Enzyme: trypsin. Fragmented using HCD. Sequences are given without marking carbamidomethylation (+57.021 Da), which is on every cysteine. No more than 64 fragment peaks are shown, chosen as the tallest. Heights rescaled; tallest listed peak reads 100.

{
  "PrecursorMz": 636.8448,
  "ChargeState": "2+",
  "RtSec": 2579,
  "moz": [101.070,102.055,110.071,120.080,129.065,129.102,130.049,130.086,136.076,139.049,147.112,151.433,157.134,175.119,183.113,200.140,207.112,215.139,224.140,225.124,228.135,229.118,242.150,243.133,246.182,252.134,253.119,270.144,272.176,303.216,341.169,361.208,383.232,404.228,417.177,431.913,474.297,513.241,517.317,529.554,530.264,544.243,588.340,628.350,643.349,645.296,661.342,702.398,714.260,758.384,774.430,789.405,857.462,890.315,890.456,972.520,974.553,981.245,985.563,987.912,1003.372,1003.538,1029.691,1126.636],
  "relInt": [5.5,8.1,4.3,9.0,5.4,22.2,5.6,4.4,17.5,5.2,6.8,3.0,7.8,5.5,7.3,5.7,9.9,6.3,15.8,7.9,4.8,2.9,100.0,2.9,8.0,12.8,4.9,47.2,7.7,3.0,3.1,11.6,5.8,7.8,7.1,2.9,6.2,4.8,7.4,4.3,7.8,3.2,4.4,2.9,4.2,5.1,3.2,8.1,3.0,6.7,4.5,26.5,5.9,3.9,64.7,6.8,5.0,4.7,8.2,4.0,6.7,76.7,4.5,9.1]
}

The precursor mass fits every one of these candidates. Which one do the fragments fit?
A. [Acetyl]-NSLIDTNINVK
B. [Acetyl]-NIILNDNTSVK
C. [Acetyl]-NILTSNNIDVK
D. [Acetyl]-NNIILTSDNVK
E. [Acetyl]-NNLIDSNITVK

C, sequence [Acetyl]-NILTSNNIDVK.

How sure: 0.99
Assigned peaks:
129.07	a1
129.10	y1-H2O
130.09	y1-NH3
147.11	y1
200.14	int NI-CO
215.14	int LT
228.14	int NI
229.12	int ID
242.15	a2
246.18	y2
252.13	b2-H2O
253.12	b2-NH3
270.14	b2
361.21	y3
383.23	b3
474.30	y4
588.34	y5
789.41	y7
890.46	y8
1003.54	y9